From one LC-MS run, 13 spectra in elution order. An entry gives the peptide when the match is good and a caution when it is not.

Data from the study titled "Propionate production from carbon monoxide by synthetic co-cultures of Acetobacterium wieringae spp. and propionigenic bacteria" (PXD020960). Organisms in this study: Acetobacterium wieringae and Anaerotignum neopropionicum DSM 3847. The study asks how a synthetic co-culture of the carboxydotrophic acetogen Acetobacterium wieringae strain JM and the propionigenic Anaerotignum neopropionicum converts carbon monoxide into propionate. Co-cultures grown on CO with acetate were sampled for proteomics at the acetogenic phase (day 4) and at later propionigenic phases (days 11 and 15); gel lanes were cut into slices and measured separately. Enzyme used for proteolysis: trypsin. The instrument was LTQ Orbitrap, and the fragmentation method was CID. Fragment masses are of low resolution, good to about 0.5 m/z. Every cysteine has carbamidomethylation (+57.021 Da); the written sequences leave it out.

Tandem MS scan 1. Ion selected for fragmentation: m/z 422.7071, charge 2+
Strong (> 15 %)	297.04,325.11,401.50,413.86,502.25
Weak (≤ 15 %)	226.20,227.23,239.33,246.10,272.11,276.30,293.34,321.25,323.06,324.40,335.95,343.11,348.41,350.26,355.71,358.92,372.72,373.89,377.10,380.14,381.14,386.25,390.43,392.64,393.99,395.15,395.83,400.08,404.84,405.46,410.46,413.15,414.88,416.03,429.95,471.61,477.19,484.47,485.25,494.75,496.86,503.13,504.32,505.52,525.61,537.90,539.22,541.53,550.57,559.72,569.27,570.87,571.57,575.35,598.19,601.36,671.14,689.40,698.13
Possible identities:
- ENVPEEK 0.75
Assignments: y4 502.25 | b3-18 325.11 | parent-18(2+) 413.86 | y4 iso1 503.13 | y5 601.36 | b3 343.11 | b5 569.27

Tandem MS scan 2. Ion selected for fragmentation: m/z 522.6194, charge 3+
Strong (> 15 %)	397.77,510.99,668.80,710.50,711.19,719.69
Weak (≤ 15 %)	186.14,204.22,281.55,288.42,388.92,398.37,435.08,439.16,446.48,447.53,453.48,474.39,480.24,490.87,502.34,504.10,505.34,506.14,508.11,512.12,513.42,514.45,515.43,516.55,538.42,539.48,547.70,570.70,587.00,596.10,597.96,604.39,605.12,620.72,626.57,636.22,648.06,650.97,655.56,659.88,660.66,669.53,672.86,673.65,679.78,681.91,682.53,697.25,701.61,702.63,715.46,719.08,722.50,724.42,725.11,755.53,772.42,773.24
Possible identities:
- KTENGIEVRPTHGK 0.95
Mass error: +2.7 ppm | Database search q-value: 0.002
Assignments: y13(2+) 719.69 | y7(2+) 397.77 | b13(2+) or y13-18(2+) 710.50 | y12(2+) 668.80 | y12(3+) 446.48 | b12(2+) 681.91 | b13-18(2+) 701.61 | b7 772.42 | y12-18(2+) 659.88 | y7-18(2+) 388.92 | b7 iso1 773.24 | y2 204.22

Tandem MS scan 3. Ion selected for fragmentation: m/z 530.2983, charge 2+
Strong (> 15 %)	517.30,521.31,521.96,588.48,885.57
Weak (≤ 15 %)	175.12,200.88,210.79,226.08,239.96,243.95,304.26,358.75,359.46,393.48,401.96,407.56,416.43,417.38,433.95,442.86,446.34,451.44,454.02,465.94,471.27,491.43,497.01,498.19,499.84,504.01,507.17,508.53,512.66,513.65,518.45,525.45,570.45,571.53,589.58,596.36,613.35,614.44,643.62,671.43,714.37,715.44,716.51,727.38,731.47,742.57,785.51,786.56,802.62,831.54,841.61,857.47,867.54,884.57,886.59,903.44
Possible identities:
- GTVATGRIER 0.75
Assignments: parent-18(2+) 521.31 | b9 885.57 | y6-17 714.37 | y7-17 785.51 | y1 175.12 | y5-17 613.35 | b9 iso1 886.59 | y5-17 iso1 614.44 | y6-17 iso1 715.44 | a9 857.47 | y7-17 iso1 786.56

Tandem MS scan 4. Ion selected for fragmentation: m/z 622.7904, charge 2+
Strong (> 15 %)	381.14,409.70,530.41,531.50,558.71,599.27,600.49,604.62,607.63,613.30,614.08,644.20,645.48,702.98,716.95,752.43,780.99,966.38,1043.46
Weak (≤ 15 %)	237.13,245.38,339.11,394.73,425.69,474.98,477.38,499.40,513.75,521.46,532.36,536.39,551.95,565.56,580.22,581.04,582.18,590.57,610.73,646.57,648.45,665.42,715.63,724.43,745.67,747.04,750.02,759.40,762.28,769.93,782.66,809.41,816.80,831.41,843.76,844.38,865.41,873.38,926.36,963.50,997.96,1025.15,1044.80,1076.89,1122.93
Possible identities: unknown

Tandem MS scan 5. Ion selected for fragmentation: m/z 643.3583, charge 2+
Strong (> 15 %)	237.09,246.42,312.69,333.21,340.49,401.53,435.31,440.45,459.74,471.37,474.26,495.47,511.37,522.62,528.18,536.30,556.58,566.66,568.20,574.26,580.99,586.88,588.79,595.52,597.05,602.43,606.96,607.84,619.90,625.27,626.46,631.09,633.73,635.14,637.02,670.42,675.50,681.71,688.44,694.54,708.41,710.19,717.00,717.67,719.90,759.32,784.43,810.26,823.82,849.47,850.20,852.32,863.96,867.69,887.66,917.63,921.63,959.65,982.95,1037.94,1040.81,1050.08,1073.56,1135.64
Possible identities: no peptide assigned

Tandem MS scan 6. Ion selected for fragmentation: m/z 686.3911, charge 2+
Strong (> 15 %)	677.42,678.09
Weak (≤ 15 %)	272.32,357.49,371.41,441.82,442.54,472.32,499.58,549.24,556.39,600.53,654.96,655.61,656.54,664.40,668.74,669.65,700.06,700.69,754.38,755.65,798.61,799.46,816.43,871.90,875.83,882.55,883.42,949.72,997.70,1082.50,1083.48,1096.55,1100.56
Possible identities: none found

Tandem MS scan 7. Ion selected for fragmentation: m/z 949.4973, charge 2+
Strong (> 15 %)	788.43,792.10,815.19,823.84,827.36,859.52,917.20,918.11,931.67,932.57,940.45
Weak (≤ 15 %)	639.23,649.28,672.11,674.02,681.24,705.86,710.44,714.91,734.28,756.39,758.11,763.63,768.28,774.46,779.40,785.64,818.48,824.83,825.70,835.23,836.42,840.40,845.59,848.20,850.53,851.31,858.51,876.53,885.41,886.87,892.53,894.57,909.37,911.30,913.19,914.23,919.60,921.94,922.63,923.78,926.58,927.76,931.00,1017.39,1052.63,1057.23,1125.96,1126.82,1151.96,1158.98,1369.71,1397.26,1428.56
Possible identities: none found

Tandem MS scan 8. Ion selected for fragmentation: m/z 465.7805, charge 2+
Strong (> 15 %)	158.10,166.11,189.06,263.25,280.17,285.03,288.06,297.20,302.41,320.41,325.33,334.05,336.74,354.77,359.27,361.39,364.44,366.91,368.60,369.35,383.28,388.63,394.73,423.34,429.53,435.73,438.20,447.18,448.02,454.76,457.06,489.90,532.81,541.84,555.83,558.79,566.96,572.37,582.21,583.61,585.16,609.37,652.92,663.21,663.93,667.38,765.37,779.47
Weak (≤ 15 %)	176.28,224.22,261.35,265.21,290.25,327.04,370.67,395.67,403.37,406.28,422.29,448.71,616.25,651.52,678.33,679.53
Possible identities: no confident match

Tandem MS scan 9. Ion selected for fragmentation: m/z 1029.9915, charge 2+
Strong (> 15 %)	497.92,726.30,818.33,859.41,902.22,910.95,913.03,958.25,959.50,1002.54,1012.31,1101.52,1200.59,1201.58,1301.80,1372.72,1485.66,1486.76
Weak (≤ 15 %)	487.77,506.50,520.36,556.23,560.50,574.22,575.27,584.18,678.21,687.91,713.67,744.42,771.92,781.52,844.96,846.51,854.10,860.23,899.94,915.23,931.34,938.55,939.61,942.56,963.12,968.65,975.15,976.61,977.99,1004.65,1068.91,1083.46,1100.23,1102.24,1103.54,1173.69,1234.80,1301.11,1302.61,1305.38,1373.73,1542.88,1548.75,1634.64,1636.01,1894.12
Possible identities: unidentified

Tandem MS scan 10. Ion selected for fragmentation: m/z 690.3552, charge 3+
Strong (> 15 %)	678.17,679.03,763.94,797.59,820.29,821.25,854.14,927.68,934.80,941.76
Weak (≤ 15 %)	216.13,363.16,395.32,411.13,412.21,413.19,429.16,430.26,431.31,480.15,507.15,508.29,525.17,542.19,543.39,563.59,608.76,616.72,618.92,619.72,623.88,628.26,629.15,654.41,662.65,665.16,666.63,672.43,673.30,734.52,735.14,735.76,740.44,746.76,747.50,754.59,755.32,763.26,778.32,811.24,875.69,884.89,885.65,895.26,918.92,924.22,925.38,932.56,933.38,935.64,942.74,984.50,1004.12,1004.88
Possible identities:
- TNFITNAIDQDIADKVYK 0.90
Mass error: -1.9 ppm | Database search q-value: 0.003
Assignments: y16(2+) 927.68 | y14(2+) 797.59 | y15(2+) 854.14 | b3 363.16 | b2 216.13 | y11(2+) 654.41 | y17(2+) 984.50

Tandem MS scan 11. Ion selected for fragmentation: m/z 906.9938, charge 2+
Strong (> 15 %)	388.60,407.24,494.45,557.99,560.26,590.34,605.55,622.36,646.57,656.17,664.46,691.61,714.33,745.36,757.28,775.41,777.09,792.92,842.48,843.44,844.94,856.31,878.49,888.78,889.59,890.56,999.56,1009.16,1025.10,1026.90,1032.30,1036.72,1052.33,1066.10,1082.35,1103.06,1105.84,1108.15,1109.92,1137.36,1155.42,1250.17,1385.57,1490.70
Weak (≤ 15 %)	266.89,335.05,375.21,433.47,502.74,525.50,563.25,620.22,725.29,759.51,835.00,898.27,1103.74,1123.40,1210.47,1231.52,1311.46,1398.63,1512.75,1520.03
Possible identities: not identified

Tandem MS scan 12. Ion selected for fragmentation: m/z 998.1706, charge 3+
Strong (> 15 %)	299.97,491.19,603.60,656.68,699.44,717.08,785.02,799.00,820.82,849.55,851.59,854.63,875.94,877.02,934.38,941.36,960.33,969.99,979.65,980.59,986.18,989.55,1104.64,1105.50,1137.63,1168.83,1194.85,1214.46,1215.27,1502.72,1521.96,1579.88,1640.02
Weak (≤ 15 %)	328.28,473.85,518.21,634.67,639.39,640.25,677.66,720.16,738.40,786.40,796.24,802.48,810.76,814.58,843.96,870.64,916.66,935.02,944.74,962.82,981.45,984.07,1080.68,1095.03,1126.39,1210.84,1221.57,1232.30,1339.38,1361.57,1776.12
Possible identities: unknown

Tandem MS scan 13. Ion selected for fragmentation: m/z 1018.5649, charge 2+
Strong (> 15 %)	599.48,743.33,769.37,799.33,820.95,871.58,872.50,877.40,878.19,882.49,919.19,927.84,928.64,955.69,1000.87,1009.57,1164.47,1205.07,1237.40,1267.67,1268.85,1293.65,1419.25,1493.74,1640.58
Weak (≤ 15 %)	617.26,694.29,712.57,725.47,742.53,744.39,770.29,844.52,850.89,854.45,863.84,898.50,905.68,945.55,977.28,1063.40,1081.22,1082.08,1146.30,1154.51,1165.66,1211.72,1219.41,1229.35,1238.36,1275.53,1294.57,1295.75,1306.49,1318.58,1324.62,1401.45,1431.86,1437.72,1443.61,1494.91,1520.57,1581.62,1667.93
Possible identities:
- ETQFVLDTFGVSLPELIK 0.75
Assignments: y7 799.33 | y5 599.48 | b11 1237.40 | parent-18(2+) 1009.57 | y9 955.69 | y8 898.50 | b11 iso1 1238.36 | b13 1437.72 | b12-18 1306.49 | y6 712.57 | y12 1318.58 | b12 1324.62 | y13 1431.86 | y6-18 694.29 | b9-18 1063.40